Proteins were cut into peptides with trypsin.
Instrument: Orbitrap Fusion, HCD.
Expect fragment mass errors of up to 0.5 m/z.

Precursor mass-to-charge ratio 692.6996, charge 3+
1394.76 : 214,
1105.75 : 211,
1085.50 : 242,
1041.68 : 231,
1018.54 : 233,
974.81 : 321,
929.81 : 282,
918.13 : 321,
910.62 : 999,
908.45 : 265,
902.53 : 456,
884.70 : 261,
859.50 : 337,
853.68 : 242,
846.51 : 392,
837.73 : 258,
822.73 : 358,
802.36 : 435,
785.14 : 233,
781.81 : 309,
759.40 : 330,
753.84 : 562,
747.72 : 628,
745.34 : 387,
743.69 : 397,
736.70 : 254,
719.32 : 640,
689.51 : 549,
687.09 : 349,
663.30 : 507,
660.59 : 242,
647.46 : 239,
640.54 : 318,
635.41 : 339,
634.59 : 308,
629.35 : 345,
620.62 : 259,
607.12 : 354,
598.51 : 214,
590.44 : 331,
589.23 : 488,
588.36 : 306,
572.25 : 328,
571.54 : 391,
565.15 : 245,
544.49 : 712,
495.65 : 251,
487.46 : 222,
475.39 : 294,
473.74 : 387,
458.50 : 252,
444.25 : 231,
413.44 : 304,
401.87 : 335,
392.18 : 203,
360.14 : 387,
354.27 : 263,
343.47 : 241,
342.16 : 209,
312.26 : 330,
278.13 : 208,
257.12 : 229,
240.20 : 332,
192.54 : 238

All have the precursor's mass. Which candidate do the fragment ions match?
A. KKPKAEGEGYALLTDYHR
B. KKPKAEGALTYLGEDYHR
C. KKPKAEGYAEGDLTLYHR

Option C: KKPKAEGYAEGDLTLYHR. Matched b and y ions: 11 for A, 12 for B and 15 for C.

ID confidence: almost certain
Peak annotations: 312.26 -> y2; 475.39 -> y3; 588.36 -> y4; 689.51 -> y5; 802.36 -> y6; 401.87 -> y6^2; 1394.76 -> y12; 910.62 -> y16^2; 974.81 -> y17^2; 257.12 -> b2; 354.27 -> b3; 342.16 -> b6^2; 902.53 -> b8; 487.46 -> b9^2; 745.34 -> b14^2; 589.23 -> b16^3; 660.59 -> y11-18^2; 1085.50 -> y9-18 or b10-17; 687.09 -> prec-18^3